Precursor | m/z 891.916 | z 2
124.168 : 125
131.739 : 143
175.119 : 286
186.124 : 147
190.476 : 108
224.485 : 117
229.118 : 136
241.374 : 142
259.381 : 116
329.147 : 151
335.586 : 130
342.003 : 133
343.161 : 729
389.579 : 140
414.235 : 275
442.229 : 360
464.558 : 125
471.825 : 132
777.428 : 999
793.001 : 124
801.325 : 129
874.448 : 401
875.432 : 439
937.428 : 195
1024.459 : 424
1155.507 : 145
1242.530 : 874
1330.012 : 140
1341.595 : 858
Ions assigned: y11 (1242.530), y12 (1341.595), b3 (343.161), y9 (1024.459), b4 (442.229), a4 (414.235), y8 (937.428), int N[Deamidated]NV (329.147), y10 (1155.507), b2 (229.118)
Ranked matches:
1. IN[Deamidated]NVVSMSDGDQVEFK, probability 0.85
Modifications: deamidation on N2
Molecular formula: C75H119N19O29S
Theoretical neutral mass: 1781.8142 Da
Bond coverage: 7 of 15
Species: Nitrososphaera viennensis
Order not shown by the fragments: I1-N2, D9-K16

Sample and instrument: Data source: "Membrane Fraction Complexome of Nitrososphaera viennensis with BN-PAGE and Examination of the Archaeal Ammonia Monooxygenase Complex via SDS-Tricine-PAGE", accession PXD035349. Taxonomy: Nitrososphaera viennensis EN76. Experimental condition: strain: EN76; material: membrane fraction; medium: freshwater medium with ammonium chloride and pyruvate; setting: continuous bioreactor culture; extract: n-dodecyl-beta-D-maltoside solubilised membrane proteins, gel bands. The enzyme used for digestion was trypsin. Spectra were acquired on Q Exactive HF. Fragments with a clear isotope pattern were recalculated as singly charged ions.